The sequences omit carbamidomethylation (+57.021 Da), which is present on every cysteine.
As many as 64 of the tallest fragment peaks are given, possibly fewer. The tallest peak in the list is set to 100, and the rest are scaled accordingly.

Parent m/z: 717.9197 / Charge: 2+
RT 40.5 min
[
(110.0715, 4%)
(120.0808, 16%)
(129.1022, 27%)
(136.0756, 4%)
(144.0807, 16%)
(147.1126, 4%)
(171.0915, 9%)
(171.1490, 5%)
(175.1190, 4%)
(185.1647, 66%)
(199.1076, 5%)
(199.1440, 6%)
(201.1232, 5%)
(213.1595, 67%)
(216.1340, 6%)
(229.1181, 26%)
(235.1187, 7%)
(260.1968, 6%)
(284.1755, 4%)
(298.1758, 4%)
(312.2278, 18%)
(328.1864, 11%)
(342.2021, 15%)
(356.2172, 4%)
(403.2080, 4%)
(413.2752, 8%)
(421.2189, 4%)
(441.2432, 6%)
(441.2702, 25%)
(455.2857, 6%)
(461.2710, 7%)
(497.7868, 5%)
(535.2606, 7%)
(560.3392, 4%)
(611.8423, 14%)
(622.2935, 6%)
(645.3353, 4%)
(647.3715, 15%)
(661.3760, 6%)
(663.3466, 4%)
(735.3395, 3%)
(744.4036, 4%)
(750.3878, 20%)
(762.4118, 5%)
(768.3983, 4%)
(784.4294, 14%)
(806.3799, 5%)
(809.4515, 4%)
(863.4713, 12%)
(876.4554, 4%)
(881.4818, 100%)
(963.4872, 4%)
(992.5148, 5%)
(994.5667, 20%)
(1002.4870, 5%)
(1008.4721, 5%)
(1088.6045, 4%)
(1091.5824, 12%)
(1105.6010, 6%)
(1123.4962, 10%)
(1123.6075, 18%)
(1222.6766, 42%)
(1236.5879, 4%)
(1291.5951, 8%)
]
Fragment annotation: {"260.1968": "y2+", "461.2710": "y4+", "560.3392": "y5+", "647.3715": "y6+", "784.4294": "y7+", "881.4818": "y8+", "441.2432": "y8++", "994.5667": "y9+", "497.7868": "y9++", "1123.6075": "y10+", "1222.6766": "y11+", "611.8423": "y11++", "661.3760": "y12++", "213.1595": "b2+", "312.2278": "b3+", "441.2702": "b4+", "1088.6045": "b10+", "863.4713": "y8-H2O+", "1105.6010": "y10-H2O+", "185.1647": "a2+", "413.2752": "a4+", "171.1490": "VV-CO internal", "199.1440": "VV internal", "201.1232": "VE-CO internal", "216.1340": "SK internal", "229.1181": "VE internal", "235.1187": "PH internal", "328.1864": "VVE internal", "342.2021": "VEL internal", "421.2189": "PHSV internal", "535.2606": "PHSVN internal", "622.2935": "PHSVNS internal", "110.0715": "imm(H)"}
Top hit: IVVELPHSVNSKL
Posterior probability: 0.99
Mods: none
Theoretical neutral mass: 1433.8242 Da
Precursor error: +0.4 ppm
Explained intensity: 72%
Bonds covered: 11 of 12
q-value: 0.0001
Protein's organism: Homo sapiens
Precursor neutral mass: 1433.825 Da
Order not shown by the fragments: K12-L13

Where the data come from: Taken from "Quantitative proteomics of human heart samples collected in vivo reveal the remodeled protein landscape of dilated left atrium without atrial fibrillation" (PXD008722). The sample was obtained from Homo sapiens. Sample conditions: material: right atrium biopsy; clinical group: mitral valve regurgitation; fraction: 2. Proteolytic enzyme: trypsin. Acquisition: HCD on Q Exactive.